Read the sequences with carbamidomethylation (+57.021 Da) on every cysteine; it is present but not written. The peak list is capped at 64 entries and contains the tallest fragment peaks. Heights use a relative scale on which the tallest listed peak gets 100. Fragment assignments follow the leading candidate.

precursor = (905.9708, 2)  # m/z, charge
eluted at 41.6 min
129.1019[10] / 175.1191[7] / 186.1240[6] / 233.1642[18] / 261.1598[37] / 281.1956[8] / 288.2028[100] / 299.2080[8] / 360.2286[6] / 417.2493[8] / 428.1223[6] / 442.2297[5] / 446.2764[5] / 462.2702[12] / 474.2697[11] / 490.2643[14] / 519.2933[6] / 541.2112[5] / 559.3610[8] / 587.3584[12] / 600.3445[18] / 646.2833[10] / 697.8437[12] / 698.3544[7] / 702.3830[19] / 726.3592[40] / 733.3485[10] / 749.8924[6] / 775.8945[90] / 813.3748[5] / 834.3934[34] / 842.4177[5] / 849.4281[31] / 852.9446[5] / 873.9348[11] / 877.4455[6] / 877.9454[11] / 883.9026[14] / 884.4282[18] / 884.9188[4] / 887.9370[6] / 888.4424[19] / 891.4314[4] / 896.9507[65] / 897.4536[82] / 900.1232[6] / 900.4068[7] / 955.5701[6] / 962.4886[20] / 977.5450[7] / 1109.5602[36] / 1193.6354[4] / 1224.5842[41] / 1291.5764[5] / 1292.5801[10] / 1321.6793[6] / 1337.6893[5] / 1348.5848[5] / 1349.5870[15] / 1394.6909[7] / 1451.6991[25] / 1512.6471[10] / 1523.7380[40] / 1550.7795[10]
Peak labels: 175.1191 = y1 +R, 288.2028 = y2 +L, 490.2643 = y4 +SD, 733.3485 = y6 +NE, 834.3934 = y7 +T, 962.4886 = y8 +K, 1109.5602 = y9 +F, 1224.5842 = y10 +D, 1394.6909 = y12 +GI, 697.8437 = y12++, 726.3592 = y13++ +G, 1550.7795 = y14 +V, 775.8945 = y14++, 849.4281 = y15++ +F, 261.1598 = b2 +IF, 360.2286 = b3 +V, 417.2493 = b4 +G, 474.2697 = b5 +G, 587.3584 = b6 +I, 702.3830 = b7 +D, 977.5450 = b9 +FK, 1321.6793 = b12 +TNE, 1523.7380 = b14 +SD, 233.1642 = a2, 446.2764 = a5, 559.3610 = a6, 897.4536 = p-NH3++
Best hit: IFVGGIDFKTNESDLR, 0.99
PTMs: none
Molecular formula: C81H127N21O26
Mass error: +0.5 ppm
Cleavages seen: 13 of 15
Precursor neutral mass: 1809.927 Da

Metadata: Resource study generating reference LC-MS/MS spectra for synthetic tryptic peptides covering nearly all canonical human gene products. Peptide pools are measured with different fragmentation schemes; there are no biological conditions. Sample details: run type: standard. Fragmented using HCD. These are synthetic peptides, not a digest.